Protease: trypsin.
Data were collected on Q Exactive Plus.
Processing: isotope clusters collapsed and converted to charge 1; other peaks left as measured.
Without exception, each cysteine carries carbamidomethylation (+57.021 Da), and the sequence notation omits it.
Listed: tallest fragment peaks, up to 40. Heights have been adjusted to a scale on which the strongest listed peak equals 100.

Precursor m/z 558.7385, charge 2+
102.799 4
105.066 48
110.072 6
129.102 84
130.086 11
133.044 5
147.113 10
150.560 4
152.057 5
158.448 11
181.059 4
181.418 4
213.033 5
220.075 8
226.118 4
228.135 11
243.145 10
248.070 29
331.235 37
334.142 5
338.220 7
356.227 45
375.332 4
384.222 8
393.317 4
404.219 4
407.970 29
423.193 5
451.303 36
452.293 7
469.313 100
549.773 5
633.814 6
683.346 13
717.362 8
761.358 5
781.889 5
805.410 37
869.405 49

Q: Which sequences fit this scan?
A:
  SCGEFIEM[+15.9949]K: secure, 99%

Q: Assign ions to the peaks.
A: {"129.102": "y1-H2O", "130.086": "y1-NH3", "133.044": "C(cam) immonium", "147.113": "y1", "220.075": "a2", "248.070": "b2", "423.193": "y3", "683.346": "y5", "805.410": "y7-CH4SO", "869.405": "y7"}